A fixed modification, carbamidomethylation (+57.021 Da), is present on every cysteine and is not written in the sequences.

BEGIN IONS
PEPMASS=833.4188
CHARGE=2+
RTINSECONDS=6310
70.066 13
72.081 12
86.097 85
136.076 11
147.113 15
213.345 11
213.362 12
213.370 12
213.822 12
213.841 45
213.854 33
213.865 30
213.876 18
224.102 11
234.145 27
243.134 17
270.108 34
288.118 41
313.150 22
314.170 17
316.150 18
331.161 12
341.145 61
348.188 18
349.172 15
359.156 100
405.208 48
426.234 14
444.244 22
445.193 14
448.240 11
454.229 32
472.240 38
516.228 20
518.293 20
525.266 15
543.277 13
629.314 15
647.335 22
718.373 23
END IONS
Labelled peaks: 147.11 y1 +K, 348.19 y3 +SN, 405.21 y4 +G, 518.29 y5 +I, 647.34 y6 +E, 718.37 y7 +A, 288.12 b3 +ESA, 359.16 b4 +A, 472.24 b5 +I, 543.28 b6 +A, 331.16 y3-NH3, 270.11 b3-H2O, 341.15 b4-H2O, 454.23 b5-H2O, 525.27 b6-H2O, 444.24 a5, 243.13 internal-EI, 314.17 internal-IAE, 86.10 Imm-L/I, 136.08 Imm-Y
Top candidate: ESAAIAEYIAEIGSNK
Posterior probability: 0.99
Mods: none
Elemental formula: C72H116N18O27
Calculated mass: 1664.8257 Da
Cleavages seen: 10 of 15
Measured neutral mass: 1664.823 Da
Order not shown by the fragments: E1-A3, E7-I9, S14-N15
Looks chimeric with: SDLEALSIQCVVDSK [z=2] - 234.15 y2, 316.15 b3, 349.17 y3, 445.19 b4, 448.24 y4, 516.23 b5, 629.31 b6

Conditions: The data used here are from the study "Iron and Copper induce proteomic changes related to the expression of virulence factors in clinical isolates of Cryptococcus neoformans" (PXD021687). The sample originates from Cryptococcus neoformans VNI. The sample: strain: clinical isolate 2807 (VNI); material: cytoplasmic protein extract of yeast cells; medium: minimal medium. Digestion: trypsin. These spectra were measured on Q Exactive HF.